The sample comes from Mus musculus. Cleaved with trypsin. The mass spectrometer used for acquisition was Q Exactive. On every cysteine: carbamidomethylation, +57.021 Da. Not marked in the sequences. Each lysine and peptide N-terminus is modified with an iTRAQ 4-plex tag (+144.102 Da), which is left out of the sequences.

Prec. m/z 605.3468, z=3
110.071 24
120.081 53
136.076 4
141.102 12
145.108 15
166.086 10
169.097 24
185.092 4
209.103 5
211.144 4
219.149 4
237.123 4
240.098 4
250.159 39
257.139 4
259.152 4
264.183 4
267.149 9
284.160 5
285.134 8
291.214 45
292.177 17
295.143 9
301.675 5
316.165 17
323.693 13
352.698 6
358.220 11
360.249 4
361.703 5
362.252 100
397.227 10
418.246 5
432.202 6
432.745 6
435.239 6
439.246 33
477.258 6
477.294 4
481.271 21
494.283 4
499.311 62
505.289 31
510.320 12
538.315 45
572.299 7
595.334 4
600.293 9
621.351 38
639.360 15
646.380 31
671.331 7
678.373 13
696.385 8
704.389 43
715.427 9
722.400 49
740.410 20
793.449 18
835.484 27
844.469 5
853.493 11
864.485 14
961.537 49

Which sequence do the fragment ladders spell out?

The precursor m/z of 605.3468 at charge 3+ translates to a neutral mass of 1813.019 Da.

y ladder, starting at 19.018 for water plus a proton, read from the C-terminus:
y1 291.214: +272.196 = K(+144.10)
y2 362.252: +71.038 = A
y3 499.311: +137.059 = H
y4 646.380: +147.069 = F
y5 793.449: +147.069 = F
y6 864.485: +71.036 = A
y7 961.537: +97.052 = P
Whole peptide (MH+) minus the last y ion: 852.49 = a gap of unknown composition

b ladder (N-terminus first), start = proton (1.007):
b1 292.177: +291.170 = F with the terminal +144.10
b2 439.246: +147.069 = F
b3 538.315: +99.069 = V
b4 639.360: +101.045 = T
b5 740.410: +101.050 = T
b6 853.493: +113.083 = L/I

Matched to FFVTTLPAFFHAK, 1813.017 Da calc. The mass differences alone cannot distinguish L from I.

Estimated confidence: 0.99
Annotated peaks: 110.071 = imm(H) | 120.081 = imm(F) | 141.102 = internal PA-CO | 145.108 = tag ion | 169.097 = internal PA | 209.103 = internal HA | 211.144 = internal LP | 250.159 = y3++ | 257.139 = internal FH-CO | 264.183 = a1 | 267.149 = internal FF-CO | 285.134 = internal FH | 291.214 = y1 | 292.177 = b1 | 295.143 = internal FF | 316.165 = internal PAF | 323.693 = y4++ | 362.252 = y2 | 397.227 = y5++ | 432.202 = internal FFH | 432.745 = y6++ | 439.246 = b2 | 481.271 = y7++ | 499.311 = y3 | 510.320 = a3 | 538.315 = b3 | 600.293 = internal PAFFH | 621.351 = b4-H2O | 639.360 = b4 | 646.380 = y4 | 671.331 = internal PAFFHA | 722.400 = b5-H2O | 740.410 = b5 | 793.449 = y5 | 835.484 = b6-H2O | 853.493 = b6 | 864.485 = y6 | 961.537 = y7